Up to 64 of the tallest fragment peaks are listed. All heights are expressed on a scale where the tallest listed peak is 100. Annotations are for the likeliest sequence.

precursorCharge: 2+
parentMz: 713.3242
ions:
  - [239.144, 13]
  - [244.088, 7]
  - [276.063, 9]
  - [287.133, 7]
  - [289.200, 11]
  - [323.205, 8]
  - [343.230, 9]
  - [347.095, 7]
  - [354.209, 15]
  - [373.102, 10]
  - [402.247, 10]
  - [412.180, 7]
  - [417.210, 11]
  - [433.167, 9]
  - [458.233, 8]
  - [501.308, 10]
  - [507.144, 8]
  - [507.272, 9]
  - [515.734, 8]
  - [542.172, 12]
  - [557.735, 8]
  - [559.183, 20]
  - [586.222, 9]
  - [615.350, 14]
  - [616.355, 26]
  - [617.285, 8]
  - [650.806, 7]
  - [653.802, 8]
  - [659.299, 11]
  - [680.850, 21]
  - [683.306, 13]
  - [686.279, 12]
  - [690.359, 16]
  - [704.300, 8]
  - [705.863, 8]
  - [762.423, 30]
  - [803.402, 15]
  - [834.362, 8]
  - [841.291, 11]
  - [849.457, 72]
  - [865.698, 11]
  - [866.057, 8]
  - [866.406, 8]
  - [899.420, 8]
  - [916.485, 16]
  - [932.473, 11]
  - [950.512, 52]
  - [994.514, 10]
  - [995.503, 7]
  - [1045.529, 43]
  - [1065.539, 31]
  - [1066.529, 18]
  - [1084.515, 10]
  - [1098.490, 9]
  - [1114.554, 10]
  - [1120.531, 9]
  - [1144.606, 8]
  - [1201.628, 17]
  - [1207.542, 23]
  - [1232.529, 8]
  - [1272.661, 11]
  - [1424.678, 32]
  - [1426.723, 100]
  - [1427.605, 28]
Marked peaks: 402.247 = y3, 501.308 = y4, 559.183 = b5-18, 615.350 = y5, 762.423 = y6, 849.457 = y7, 950.512 = y8, 1065.539 = y9, 1207.542 = y10-18
Putative peptide: EAC[+57.0215]DTSFNVNLR
Estimated confidence: 99%
PTMs: carbamidomethylation on C3
Bond coverage: 7 of 11
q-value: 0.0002
From protein: L-xylulose reductase (Dcxr, Q91X52)
Position in protein: 98-109
Organism: Mus musculus
Observed mass: 1424.634 Da
Stretches of unproven order: E1-C3, N10-R12

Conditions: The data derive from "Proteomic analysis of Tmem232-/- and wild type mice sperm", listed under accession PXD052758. Organism(s): Mus musculus. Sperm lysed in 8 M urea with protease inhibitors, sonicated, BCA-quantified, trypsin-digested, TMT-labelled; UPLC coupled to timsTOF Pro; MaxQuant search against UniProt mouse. Experimental condition: material: sperm from caudal epididymis; time: 8 weeks old; multiplexed genotypes: Tmem232 knockout and wild type. Proteolytic enzyme: trypsin. The instrument in this experiment was timsTOF Pro. Charge deconvolution was applied to those fragments whose charge was readable.